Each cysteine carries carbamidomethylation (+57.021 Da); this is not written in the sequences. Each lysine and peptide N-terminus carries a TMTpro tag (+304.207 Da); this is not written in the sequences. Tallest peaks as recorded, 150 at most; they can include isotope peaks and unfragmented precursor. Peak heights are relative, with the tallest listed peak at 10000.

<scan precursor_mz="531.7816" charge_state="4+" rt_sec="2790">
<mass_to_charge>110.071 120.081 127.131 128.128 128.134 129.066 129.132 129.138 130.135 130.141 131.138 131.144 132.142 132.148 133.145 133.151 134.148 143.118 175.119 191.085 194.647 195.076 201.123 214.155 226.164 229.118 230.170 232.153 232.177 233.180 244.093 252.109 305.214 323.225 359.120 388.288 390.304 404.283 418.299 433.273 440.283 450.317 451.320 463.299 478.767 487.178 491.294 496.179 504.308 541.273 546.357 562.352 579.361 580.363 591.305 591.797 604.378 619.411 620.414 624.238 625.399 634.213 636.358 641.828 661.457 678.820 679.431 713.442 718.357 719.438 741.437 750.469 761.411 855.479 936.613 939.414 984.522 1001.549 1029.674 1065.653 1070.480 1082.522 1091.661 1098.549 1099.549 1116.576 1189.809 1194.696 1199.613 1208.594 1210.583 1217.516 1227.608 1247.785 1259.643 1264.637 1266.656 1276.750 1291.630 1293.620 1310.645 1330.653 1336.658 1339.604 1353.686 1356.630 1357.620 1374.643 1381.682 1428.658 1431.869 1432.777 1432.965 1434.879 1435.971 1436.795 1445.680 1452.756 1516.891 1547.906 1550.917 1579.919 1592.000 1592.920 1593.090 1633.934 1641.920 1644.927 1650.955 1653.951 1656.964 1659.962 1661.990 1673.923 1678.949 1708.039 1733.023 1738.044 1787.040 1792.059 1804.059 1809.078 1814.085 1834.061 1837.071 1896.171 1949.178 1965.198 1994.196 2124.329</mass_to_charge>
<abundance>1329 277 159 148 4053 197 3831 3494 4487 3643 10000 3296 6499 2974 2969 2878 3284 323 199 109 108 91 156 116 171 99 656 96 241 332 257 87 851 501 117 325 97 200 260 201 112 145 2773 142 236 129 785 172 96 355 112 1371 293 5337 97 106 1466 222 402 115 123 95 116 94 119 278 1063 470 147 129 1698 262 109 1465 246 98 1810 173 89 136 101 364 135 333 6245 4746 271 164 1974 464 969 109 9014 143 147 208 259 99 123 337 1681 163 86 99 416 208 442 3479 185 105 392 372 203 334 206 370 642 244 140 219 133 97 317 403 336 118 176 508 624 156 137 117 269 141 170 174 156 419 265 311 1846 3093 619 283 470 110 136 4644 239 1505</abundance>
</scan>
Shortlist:
1. WLHNEDQM(+15.99)AVEK, very strong
Monoisotopic mass: 2123.0967 Da | Precursor mass error: +0.3 ppm | Bonds covered: 11 of 11 | Source protein: Transaldolase (Taldo1, Q9EQS0) | Order taken from the database: none
Fragment assignments:
tag reporter: 131.138
b7: 1227.608
tag reporter: 132.142
b6: 1099.549
y2: 580.363
tag reporter: 130.135
tag reporter: 128.134
tag reporter: 129.132
tag reporter: 130.141
tag reporter: 129.138
b8: 1374.643
tag reporter: 131.144
tag reporter: 134.148
tag reporter: 132.148
tag reporter: 133.145
tag reporter: 133.151
y1: 451.320
a7: 1199.613
b5: 984.522
b3: 741.437
b8-CH4SO: 1310.645
b2: 604.378
b4: 855.479
y2-H2O: 562.352
Imm-H: 110.071
y3: 679.431
b7-NH3: 1210.583
intact tag: 305.214
b1: 491.294
b9: 1445.680
a3: 713.442
b8-NH3: 1357.620
b6-NH3: 1082.522
b6-H2O²⁺: 541.273
b8-H2O²⁺: 678.820
y4: 750.469
internal NE: 244.093
b8-H2O: 1356.630
b9-CH4SO: 1381.682
internal HNED: 496.179
y1²⁺: 226.164
tag reporter: 127.131
internal VE-CO: 201.123
tag reporter: 128.128
a1: 463.299
internal NEDQ: 487.178
internal NED: 359.120
b9-NH3: 1428.658
internal VE: 229.118
internal HN: 252.109

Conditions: In terms of species, the sample is from Rattus norvegicus. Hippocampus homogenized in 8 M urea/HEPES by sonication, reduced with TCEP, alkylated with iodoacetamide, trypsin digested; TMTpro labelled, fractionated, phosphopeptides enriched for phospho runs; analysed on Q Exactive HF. Sample conditions: material: hippocampus; time: aged (70 weeks old at start); tmt mix: ethanol gavage and water gavage rats; fraction: 1. Digestion was done with trypsin. The measurements were made on Q Exactive HF.